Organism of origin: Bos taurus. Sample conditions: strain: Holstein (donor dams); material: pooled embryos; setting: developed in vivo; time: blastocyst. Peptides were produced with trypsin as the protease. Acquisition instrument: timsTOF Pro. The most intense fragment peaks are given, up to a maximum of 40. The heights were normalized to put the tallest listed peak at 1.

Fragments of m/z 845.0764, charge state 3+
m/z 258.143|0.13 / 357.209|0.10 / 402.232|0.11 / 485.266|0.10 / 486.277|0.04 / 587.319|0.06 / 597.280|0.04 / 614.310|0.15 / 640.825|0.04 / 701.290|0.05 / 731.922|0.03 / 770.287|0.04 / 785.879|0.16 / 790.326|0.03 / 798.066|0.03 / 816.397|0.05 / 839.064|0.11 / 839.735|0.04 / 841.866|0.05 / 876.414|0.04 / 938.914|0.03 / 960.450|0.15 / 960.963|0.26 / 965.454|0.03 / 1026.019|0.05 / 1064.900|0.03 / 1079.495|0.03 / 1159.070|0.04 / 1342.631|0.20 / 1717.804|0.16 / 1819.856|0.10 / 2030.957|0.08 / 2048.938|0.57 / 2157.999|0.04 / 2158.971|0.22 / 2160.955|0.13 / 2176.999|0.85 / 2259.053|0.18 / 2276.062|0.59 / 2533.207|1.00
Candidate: SGIVQETTFDLGGDVHSGM[+15.9949]ALPASK
Reliability: 0.90
Modified residues: oxidation on M19
Precursor mass error: -3.6 ppm
Bond coverage: 8 of 24
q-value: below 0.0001
Protein match: Afadin (AFDN, A0A3Q1M9W3)
Protein positions: 512-536
Precursor neutral mass: 2532.207 Da
Residues whose order the peaks leave open: S1-I3, D10-L11, G12-L21, P22-K25
Peak identities: 258.143 b3 | 357.209 b4 | 402.232 y4 | 485.266 b5 | 597.280 b6-NH3 | 614.310 b6 | 785.879 y16++ | 816.397 b8 | 839.064 precursor-H2O+++ | 960.450 y19++ | 1342.631 y14 | 1717.804 y17 | 2048.938 y20 | 2158.971 y21-H2O | 2176.999 y21 | 2259.053 y22-NH3 | 2276.062 y22 | 2533.207 precursor